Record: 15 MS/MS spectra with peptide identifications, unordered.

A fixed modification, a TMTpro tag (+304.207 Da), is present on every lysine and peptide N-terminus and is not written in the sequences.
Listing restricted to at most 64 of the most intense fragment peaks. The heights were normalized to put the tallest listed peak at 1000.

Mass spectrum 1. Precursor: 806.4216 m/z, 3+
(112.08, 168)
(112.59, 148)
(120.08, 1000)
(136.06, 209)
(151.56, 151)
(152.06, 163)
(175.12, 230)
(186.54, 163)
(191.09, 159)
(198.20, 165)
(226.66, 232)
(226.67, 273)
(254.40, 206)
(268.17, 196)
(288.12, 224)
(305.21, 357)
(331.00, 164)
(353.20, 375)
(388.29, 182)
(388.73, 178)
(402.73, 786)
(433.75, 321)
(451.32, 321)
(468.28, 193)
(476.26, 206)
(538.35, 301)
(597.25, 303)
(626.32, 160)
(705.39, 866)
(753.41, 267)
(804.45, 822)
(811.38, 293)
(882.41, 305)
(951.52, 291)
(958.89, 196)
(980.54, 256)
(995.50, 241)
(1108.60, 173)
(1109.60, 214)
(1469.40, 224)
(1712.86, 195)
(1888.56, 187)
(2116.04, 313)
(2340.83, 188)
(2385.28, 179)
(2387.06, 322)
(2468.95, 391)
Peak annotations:
175.12	y1 +R
597.25	y5
811.38	y7 +TL
882.41	y8 +A
995.50	y9 +L
1108.60	y10 +I
1712.86	y16
705.39	b4
804.45	b5 +V
951.52	b6 +F
288.12	int ATD
120.08	immonium F
305.21	intact tag
1109.60	y10 13C
Call: TQGNVFATDAILATLMSCTR
Confidence in the match: probable
Competing matches: -
Molecular formula: C97[13C]7H174N26[15N]2O33S2; Calculated monoisotopic mass: 2416.2415 Da; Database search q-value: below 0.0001; Protein match: Eukaryotic translation initiation factor 3 subunit D (EIF3D, O15371); Residues: 241-260

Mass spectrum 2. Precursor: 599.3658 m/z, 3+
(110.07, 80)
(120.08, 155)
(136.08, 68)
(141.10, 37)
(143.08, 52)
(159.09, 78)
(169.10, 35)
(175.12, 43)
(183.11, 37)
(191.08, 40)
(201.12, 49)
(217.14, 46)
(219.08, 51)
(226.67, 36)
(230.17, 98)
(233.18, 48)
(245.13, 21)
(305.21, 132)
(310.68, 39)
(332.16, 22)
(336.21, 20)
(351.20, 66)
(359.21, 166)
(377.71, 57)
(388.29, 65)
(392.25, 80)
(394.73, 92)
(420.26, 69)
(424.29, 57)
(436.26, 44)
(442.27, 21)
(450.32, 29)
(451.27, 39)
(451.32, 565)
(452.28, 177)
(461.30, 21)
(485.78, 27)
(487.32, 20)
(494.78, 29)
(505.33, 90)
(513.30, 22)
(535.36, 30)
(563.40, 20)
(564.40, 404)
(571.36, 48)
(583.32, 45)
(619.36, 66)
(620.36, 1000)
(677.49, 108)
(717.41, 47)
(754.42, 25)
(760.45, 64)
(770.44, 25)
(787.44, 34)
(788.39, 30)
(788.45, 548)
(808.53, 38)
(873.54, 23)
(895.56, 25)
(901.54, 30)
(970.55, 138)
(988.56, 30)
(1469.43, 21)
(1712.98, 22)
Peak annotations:
451.32	y1 +K
564.40	y2 +I
677.49	y3 +L
808.53	y4 +M
895.56	y5 +S
392.25	b1 +S
505.33	b2 +I
620.36	b3 +D
717.41	b4 +P
788.45	b5 +A
901.54	b6 +L
988.56	b7 +S
487.32	b2-H2O
770.44	b5-H2O
970.55	b7-H2O
760.45	a5
873.54	a6
141.10	int PA-CO
169.10	int PA
183.11	int LS-H2O
191.08	int SM-CO
201.12	int LS
217.14	int ML-CO
219.08	int SM
245.13	int ML
332.16	int LSM
305.21	intact tag
Call: SIDPALSMLIK
Confidence in the match: confident
Competing matches: -
Molecular formula: C69[13C]14H144N14[15N]4O22S; Calculated monoisotopic mass: 1795.0774 Da; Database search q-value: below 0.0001; Protein match: ESF1 homolog (ESF1, Q9H501); Residues: 823-833

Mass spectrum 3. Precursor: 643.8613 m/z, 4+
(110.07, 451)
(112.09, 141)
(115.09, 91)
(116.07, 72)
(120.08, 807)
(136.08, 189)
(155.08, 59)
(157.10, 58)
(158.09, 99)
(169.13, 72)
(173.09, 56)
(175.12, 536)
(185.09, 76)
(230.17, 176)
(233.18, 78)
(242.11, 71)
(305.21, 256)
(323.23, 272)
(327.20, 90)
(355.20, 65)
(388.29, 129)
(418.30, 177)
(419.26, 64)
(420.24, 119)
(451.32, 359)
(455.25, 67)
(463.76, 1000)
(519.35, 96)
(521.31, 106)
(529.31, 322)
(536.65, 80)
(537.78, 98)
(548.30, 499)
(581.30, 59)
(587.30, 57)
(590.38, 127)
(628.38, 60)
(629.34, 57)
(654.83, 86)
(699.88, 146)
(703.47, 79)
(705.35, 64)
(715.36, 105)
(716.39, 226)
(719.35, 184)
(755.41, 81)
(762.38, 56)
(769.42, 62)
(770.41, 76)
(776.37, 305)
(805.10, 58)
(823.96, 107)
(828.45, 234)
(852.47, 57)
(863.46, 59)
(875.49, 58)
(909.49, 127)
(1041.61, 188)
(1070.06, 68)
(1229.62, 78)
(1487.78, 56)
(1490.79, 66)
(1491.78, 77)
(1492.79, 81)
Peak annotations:
175.12	y1 +R
529.31	y5
463.76	y9^2
699.88	y13^2
418.30	b1 +L
519.35	b2 +T
590.38	b3 +A
703.47	b4 +L
823.96	b12^2
852.47	b13^2 +G
158.09	y1-NH3
755.41	y7-NH3
909.49	y9-NH3
455.25	y9-NH3^2
769.42	y14-NH3^2
242.11	int GPS
355.20	int PSVA
112.09	immonium R-NH3
120.08	immonium F
305.21	intact tag
Call: LTALAEDRPLFDGPSRPSVAR
Confidence in the match: probable
Competing matches: -
Molecular formula: C107[13C]7H187N31[15N]2O34; Calculated monoisotopic mass: 2571.4094 Da; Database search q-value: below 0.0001; Protein match: Pre-mRNA cleavage complex 2 protein Pcf11 (PCF11, O94913); Residues: 742-762

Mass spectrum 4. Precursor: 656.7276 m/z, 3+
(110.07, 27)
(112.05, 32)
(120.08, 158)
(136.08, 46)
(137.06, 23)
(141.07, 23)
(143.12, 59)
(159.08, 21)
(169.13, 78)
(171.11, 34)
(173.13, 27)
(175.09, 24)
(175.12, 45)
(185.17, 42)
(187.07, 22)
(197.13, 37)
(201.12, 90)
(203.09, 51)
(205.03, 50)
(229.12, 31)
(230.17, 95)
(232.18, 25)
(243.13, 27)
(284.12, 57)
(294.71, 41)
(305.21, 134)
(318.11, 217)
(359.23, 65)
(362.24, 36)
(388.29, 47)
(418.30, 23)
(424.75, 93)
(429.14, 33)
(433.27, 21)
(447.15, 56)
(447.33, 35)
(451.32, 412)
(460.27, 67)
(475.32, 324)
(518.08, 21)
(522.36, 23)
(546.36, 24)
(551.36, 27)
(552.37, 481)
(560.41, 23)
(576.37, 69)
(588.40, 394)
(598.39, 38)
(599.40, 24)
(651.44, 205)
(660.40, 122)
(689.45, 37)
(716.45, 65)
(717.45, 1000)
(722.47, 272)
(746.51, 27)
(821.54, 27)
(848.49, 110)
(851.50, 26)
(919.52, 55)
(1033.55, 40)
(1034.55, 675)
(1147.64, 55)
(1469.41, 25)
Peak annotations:
451.32	y1 +K
552.37	y2 +T
651.44	y3 +V
722.47	y4 +A
821.54	y5 +V
362.24	b1 +G
475.32	b2 +I
588.40	b3 +I
717.45	b4 +E
848.49	b5 +M
919.52	b6 +A
1034.55	b7 +D
1147.64	b8 +L
447.33	a2
560.41	a3
689.45	a4
143.12	int VA-CO
159.08	int AD-CO
171.11	int VA
173.13	int VT-CO
175.09	int MA-CO
187.07	int AD
201.12	int VT
203.09	int MA
229.12	int DL
243.13	int IE
318.11	int MAD
447.15	int EMAD
305.21	intact tag
Call: GIIEMADLVAVTK
Confidence in the match: confident
Competing matches: -
Molecular formula: C76[13C]14H156N16[15N]4O25S; Calculated monoisotopic mass: 1967.1622 Da; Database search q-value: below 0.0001; Protein match: Methylmalonic aciduria type A protein, mitochondrial (MMAA, Q8IVH4); Residues: 278-290

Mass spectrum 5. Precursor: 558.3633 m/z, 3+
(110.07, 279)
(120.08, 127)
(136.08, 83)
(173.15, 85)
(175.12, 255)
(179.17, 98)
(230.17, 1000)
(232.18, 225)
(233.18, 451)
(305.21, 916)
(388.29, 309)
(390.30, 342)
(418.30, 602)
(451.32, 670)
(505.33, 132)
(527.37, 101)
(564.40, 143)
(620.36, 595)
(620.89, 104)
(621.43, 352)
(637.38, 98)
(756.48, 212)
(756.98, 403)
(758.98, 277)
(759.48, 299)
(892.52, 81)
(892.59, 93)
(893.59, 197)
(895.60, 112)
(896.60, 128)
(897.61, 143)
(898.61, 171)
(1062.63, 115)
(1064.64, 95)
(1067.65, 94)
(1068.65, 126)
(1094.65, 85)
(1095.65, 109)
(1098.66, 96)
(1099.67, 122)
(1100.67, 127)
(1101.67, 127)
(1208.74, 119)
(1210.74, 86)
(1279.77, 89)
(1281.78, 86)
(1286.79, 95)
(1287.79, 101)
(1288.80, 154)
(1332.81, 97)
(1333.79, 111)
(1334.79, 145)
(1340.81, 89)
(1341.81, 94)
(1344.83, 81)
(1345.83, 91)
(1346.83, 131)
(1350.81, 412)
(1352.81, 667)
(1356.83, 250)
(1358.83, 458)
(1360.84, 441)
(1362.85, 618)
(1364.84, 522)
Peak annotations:
451.32	y1 +K
564.40	y2 +L
621.43	y3 +G
527.37	y4^2 +K
418.30	b1 +L
505.33	b2 +S
620.36	b3 +D
390.30	a1
305.21	intact tag
Call: LSDKGLK
Confidence in the match: confident
Competing matches: -
Molecular formula: C57[13C]21H136N12[15N]6O20; Calculated monoisotopic mass: 1672.0705 Da; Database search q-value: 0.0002; Protein match: Heterogeneous nuclear ribonucleoprotein U (HNRNPU, Q00839); Residues: 25-31

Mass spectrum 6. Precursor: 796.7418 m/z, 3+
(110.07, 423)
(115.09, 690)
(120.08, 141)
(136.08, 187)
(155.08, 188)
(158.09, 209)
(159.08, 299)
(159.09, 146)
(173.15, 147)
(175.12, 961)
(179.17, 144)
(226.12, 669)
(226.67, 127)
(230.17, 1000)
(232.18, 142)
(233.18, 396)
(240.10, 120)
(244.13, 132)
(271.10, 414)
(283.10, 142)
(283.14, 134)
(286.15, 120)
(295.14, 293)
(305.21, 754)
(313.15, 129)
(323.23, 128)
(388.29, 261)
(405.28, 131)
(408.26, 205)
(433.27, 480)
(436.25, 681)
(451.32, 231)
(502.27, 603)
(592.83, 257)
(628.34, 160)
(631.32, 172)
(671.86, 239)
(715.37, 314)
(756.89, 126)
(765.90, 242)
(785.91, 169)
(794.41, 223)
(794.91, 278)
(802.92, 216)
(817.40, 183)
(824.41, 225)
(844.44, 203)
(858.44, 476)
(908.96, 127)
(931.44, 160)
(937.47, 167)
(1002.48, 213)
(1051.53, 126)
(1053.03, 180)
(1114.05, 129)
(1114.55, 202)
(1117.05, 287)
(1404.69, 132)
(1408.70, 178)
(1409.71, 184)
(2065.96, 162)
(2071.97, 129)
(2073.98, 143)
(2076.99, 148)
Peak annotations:
858.44	y9
436.25	b1 +M
592.83	b8^2
628.34	b9^2 +A
671.86	b10^2 +S
715.37	b11^2 +S
765.90	b12^2 +T
794.41	b13^2 +G
908.96	b15^2 +QT
937.47	b16^2 +G
756.89	b12-H2O^2
408.26	a1
305.21	intact tag
794.91	b13^2 13C
Call: MPPRTPAEASSTGQTGPQSAL
Confidence in the match: probable
Competing matches: -
Molecular formula: C94[13C]7H167N27[15N]2O35S; Calculated monoisotopic mass: 2387.2076 Da; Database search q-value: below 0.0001; Protein match: Small ribosomal subunit protein mS40 (MRPS18B, Q9Y676); Residues: 238-258
Probable co-eluting peptide: QFEDEKANWEAQQR, 3+, precursor 796.41. Ions: y1 175.12, y4 502.27, y5 631.32, y6 817.40, b4 824.41, y7 931.44, y8 1002.48

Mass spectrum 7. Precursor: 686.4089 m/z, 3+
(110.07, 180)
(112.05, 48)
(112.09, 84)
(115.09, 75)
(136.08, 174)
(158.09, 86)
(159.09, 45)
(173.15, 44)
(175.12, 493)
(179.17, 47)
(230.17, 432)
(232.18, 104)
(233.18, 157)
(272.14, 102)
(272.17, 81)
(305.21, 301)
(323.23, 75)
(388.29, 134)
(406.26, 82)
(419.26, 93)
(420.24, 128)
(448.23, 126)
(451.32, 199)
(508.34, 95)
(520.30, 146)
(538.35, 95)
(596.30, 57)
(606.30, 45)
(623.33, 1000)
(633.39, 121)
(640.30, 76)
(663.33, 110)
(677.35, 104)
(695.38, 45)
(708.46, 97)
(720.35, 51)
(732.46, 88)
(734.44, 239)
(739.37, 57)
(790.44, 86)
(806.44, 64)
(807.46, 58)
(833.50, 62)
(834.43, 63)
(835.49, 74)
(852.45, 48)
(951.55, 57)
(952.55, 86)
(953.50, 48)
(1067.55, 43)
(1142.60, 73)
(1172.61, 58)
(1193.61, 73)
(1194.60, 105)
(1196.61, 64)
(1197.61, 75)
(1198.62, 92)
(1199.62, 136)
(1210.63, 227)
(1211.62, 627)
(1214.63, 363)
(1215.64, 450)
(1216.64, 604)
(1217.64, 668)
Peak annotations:
451.32	y1 +K
508.34	y2 +G
734.44	y4 +PE
835.49	y5 +T
677.35	b4
790.44	b5 +L
305.21	intact tag
Call: GSNNLKTPEGK
Confidence in the match: probable
Competing matches: -
Molecular formula: C71[13C]21H156N18[15N]6O27; Calculated monoisotopic mass: 2056.2098 Da; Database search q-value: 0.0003; Protein match: Elongin-A (ELOA, Q14241); Residues: 365-375

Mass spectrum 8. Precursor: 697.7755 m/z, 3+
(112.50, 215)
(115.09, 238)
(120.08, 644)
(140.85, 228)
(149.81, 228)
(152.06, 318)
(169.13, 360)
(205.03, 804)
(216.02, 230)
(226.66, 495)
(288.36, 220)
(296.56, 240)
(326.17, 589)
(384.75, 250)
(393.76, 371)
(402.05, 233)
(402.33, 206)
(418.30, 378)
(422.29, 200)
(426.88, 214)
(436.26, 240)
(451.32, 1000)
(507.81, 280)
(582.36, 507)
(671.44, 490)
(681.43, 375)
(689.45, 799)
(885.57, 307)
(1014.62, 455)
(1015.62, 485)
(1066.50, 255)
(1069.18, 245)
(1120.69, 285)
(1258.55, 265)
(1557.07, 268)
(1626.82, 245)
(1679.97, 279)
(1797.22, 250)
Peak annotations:
451.32	y1 +K
582.36	y2 +M
681.43	y3 +V
418.30	b1 +I
689.45	b4 +LAS
885.57	b6 +PV
1014.62	b7 +E
671.44	b4-H2O
326.17	int PVE
1015.62	b7 13C
Call: ILASPVELALVVMK
Confidence in the match: confident
Competing matches: -
Molecular formula: C85[13C]14H173N17[15N]4O24S; Calculated monoisotopic mass: 2090.3034 Da; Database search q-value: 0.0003; Protein match: UDP-glucose:glycoprotein glucosyltransferase 1 (UGGT1, Q9NYU2); Residues: 334-347

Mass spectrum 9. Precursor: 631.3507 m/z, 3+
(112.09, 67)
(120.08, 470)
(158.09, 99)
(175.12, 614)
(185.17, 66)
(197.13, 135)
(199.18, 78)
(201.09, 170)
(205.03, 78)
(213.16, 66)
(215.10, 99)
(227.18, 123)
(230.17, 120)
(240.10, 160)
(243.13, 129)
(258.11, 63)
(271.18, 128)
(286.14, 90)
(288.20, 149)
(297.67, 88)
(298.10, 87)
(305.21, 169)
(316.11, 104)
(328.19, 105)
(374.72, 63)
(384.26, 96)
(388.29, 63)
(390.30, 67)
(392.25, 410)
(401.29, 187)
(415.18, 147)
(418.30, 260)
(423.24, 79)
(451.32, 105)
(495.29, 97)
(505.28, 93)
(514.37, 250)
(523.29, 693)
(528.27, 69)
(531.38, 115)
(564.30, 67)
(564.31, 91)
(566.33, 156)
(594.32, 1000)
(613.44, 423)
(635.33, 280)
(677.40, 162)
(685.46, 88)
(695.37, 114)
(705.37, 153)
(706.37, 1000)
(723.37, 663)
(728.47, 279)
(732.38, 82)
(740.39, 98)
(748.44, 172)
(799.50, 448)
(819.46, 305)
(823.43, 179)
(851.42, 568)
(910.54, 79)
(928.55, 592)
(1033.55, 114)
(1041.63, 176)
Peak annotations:
175.12	y1 +R
288.20	y2 +L
401.29	y3 +L
514.37	y4 +I
613.44	y5 +V
728.47	y6 +D
799.50	y7 +A
928.55	y8 +E
1041.63	y9 +I
392.25	b1 +S
523.29	b2 +M
594.32	b3 +A
723.37	b4 +E
851.42	b5 +Q
158.09	y1-NH3
271.18	y2-NH3
384.26	y3-NH3
910.54	y8-H2O
505.28	b2-H2O
495.29	a2
566.33	a3
695.37	a4
823.43	a5
185.17	int VI-CO
199.18	int IL-CO
201.09	int AE
213.16	int VI
215.10	int DV
227.18	int IL
240.10	int EQ-H2O
243.13	int IE
258.11	int EQ
286.14	int ADV
298.10	int EAD-H2O
316.11	int EAD
328.19	int DVI
415.18	int EADV
112.09	immonium R-NH3
305.21	intact tag
Call: SMAEQIEADVILLR
Confidence in the match: confident
Competing matches: -
Molecular formula: C76[13C]7H143N19[15N]2O26S; Calculated monoisotopic mass: 1891.0409 Da; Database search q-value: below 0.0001; Protein match: GTP-binding protein 1 (GTPBP1, O00178); Residues: 122-135

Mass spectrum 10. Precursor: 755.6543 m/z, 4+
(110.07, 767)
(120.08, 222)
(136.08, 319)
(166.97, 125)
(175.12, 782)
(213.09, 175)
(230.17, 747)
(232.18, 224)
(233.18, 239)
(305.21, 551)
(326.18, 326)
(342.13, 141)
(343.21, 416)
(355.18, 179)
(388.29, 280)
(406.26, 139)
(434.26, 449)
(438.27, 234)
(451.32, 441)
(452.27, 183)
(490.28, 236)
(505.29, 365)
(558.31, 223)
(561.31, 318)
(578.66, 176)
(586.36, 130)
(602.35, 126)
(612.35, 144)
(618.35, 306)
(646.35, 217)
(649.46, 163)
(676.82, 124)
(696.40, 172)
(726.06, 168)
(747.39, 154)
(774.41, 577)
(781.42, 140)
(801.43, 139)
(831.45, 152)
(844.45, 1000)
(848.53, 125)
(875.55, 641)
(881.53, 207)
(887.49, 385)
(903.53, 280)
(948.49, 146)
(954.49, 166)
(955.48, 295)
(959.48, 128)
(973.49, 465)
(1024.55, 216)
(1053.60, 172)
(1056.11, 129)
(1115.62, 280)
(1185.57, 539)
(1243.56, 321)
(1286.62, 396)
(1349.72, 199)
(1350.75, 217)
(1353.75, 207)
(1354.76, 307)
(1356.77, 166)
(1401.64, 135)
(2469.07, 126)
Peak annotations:
175.12	y1 +R
343.21	y3 +PA
490.28	y4 +F
561.31	y5 +A
747.39	y6 +W
844.45	y7 +P
973.49	y8 +E
1185.57	y10 +PD
1286.62	y11 +T
1401.64	y12 +D
903.53	b6
452.27	b6^2
1115.62	b8 +PD
558.31	b8^2
578.66	b11^3 +AKD
612.35	b12^3 +T
726.06	b15^3 +PDE
326.18	y3-NH3
955.48	y8-H2O
586.36	b3-NH3
342.13	int PDE
355.18	int PWA
831.45	int PDAKD
120.08	immonium F
305.21	intact tag
Call: RAAATQPDAKDTPDEPWAFPAR
Confidence in the match: confident
Competing matches: -
Molecular formula: C122[13C]14H209N33[15N]4O40; Calculated monoisotopic mass: 3018.5809 Da; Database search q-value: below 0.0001; Protein match: Staphylococcal nuclease domain-containing protein 1 (SND1, Q7KZF4); Residues: 62-83

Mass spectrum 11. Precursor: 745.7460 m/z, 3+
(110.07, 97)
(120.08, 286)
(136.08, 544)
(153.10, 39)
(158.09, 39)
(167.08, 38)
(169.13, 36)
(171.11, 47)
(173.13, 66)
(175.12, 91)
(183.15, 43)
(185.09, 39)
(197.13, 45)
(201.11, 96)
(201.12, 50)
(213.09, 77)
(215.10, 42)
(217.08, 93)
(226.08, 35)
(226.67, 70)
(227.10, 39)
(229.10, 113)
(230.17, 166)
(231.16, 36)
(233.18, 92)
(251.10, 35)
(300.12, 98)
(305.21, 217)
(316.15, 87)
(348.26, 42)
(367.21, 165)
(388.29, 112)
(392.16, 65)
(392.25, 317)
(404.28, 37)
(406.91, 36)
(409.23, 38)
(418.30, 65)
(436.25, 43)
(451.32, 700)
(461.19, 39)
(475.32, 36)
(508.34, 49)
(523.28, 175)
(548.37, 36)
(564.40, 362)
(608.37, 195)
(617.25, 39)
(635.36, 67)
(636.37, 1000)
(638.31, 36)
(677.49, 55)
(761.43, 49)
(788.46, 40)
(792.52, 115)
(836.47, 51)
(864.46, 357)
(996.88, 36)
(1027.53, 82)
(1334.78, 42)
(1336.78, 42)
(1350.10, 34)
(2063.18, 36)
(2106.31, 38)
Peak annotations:
451.32	y1 +K
564.40	y2 +I
677.49	y3 +L
792.52	y4 +D
392.25	b1 +S
636.37	b3 +PF
864.46	b5 +PM
1027.53	b6 +Y
608.37	a3
836.47	a5
173.13	int TV-CO
201.11	int PM-CO
201.12	int TV
215.10	int VD
217.08	int SE
229.10	int PM
251.10	int YS
316.15	int TVD
392.16	int PMY
120.08	immonium F
136.08	immonium Y
305.21	intact tag
Call: SPFPMYSETVDLIK
Confidence in the match: confident
Competing matches: -
Molecular formula: C91[13C]14H165N17[15N]4O29S; Calculated monoisotopic mass: 2234.2154 Da; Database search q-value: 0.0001; Protein match: AF4/FMR2 family member 4 (AFF4, Q9UHB7); Residues: 965-978

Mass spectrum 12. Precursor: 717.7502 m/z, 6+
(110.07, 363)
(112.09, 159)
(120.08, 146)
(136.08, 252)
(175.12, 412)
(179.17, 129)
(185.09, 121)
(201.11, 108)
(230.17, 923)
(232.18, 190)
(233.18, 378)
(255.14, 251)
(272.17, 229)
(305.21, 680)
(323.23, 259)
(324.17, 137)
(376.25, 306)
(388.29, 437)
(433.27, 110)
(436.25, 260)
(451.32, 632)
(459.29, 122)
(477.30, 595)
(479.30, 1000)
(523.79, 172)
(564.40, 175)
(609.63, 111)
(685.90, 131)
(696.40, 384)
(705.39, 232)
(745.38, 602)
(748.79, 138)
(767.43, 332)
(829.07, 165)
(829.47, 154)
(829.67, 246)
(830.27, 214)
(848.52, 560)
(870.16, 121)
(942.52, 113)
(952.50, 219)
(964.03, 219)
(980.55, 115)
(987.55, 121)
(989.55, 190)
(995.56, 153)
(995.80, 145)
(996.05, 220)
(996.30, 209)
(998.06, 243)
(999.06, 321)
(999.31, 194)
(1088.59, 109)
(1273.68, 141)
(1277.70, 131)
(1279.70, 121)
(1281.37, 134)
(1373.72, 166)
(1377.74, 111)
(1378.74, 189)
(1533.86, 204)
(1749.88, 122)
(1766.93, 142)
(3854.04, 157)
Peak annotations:
175.12	y1 +R
272.17	y2 +P
745.38	y7
1533.86	y12
767.43	y12^2
376.25	b1 +A
477.30	b2 +T
705.39	b4 +PM
952.50	b15^2
255.14	y2-NH3
459.29	b2-H2O
112.09	immonium R-NH3
120.08	immonium F
305.21	intact tag
Call: ATPMPSRPSTTPFIDKKPTSAKPSSTTPR
Confidence in the match: probable
Competing matches: -
Molecular formula: C166[13C]28H322N42[15N]8O55S; Calculated monoisotopic mass: 4300.4360 Da; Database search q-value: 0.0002; Protein match: Microtubule-associated protein 4 (MAP4, P27816); Residues: 891-919

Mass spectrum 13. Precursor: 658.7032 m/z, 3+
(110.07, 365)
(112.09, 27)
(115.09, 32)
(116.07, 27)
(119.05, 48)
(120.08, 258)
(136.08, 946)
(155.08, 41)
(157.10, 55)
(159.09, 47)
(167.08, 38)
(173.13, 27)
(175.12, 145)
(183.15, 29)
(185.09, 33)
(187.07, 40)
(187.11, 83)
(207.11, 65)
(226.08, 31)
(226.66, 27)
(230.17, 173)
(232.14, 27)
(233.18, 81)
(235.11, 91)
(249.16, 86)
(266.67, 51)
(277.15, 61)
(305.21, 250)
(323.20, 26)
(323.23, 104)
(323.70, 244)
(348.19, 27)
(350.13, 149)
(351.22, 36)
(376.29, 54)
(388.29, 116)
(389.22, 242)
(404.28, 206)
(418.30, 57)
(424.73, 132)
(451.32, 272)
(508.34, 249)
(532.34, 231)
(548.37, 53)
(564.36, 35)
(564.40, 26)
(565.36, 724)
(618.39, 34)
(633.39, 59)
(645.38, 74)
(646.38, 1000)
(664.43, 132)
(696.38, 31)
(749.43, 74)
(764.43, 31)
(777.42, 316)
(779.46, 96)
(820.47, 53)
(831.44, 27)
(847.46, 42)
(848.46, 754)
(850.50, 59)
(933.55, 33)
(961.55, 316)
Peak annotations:
451.32	y1 +K
508.34	y2 +G
565.36	y3 +G
664.43	y4 +V
779.46	y5 +D
850.50	y6 +A
404.28	b1 +V
532.34	b2 +Q
646.38	b3 +N
777.42	b4 +M
848.46	b5 +A
961.55	b6 +L
831.44	b5-NH3
376.29	a1
618.39	a3
749.43	a4
820.47	a5
933.55	a6
157.10	int VG
187.07	int AD
207.11	int YA-CO
235.11	int YA
249.16	int LY-CO
277.15	int LY
348.19	int ALY
350.13	int YAD
136.08	immonium Y
305.21	intact tag
Call: VQNMALYADVGGK
Confidence in the match: confident
Competing matches: -
Molecular formula: C75[13C]14H146N18[15N]4O25S; Calculated monoisotopic mass: 1973.0901 Da; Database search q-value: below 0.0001; Protein match: Translocon-associated protein subunit delta (SSR4, P51571); Residues: 61-73

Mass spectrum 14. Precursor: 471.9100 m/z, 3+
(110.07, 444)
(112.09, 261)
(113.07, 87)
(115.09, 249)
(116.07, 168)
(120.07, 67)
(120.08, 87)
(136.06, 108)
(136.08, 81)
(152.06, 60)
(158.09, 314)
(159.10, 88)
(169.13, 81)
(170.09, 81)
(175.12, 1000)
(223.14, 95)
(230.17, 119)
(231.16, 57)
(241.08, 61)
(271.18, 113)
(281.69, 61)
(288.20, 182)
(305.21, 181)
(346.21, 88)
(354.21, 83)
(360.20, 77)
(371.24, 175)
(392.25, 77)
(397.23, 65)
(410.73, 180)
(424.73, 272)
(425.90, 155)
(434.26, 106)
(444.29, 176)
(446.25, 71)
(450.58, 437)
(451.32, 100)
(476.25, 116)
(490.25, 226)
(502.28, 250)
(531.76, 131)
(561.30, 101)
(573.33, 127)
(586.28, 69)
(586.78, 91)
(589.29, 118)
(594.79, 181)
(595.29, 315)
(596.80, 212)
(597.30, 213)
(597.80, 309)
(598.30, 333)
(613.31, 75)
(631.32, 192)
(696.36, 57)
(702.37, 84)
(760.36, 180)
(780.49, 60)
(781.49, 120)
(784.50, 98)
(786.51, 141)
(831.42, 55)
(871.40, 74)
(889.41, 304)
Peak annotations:
175.12	y1 +R
288.20	y2 +I
231.16	b1^2 +R
360.20	b3^2 +EE
424.73	b4^2 +E
490.25	b5^2 +M
158.09	y1-NH3
271.18	y2-NH3
371.24	y3-CH4SO
502.28	y4-CH4SO
631.32	y5-CH4SO
760.36	y6-CH4SO
889.41	y7-CH4SO
573.33	b2-NH3
702.37	b3-NH3
831.42	b4-NH3
450.58	prec-CH4SO^3
112.09	immonium R-NH3
305.21	intact tag
Call: REEEMM(ox)IR
Confidence in the match: probable
Competing matches: REEEM(ox)MIR [unlikely]
The fragments leave the site open.
Molecular formula: C51[13C]7H101N15[15N]2O19S2; Calculated monoisotopic mass: 1412.7077 Da; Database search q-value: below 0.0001; Protein match: Splicing factor, proline- and glutamine-rich (SFPQ, P23246); Residues: 574-581

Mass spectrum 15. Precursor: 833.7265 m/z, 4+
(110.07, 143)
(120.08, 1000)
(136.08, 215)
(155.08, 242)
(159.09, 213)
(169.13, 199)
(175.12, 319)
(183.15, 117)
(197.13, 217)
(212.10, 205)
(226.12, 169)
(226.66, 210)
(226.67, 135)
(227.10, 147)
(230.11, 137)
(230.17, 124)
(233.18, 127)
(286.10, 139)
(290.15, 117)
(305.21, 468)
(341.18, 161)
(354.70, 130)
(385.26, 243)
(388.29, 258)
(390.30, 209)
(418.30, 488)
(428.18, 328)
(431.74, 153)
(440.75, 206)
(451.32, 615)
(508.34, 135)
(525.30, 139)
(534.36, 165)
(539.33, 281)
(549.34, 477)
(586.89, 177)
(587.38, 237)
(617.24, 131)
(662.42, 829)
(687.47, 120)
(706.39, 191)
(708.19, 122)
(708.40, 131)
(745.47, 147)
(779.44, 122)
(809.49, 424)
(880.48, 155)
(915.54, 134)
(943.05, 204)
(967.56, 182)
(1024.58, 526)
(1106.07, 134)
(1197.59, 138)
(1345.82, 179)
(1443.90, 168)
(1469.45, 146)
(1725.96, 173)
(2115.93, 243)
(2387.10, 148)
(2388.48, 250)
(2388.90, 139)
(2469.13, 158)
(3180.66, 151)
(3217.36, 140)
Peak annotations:
175.12	y1 +R
385.26	y3 +PI
586.89	y7^2
1443.90	y10 +VGD
943.05	y15^2
418.30	b1 +I
549.34	b2 +M
662.42	b3 +L
809.49	b4 +F
967.56	b6 +TG
1024.58	b7 +G
390.30	a1
212.10	int GGP
120.08	immonium F
305.21	intact tag
587.38	y7^2 13C
Call: IMLFTGGPPTQGPGMVVGDELKIPIR
Confidence in the match: probable
Competing matches: -
Molecular formula: C139[13C]14H253N33[15N]4O40S2; Calculated monoisotopic mass: 3330.8693 Da; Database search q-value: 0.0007; Protein match: Protein transport protein Sec23B (SEC23B, Q15437); Residues: 288-313

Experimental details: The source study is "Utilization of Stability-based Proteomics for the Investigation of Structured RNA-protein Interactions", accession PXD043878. Species: Homo sapiens. Digestion was done with trypsin. The mass spectrometer used was Orbitrap Exploris 480, with HCD as the fragmentation method.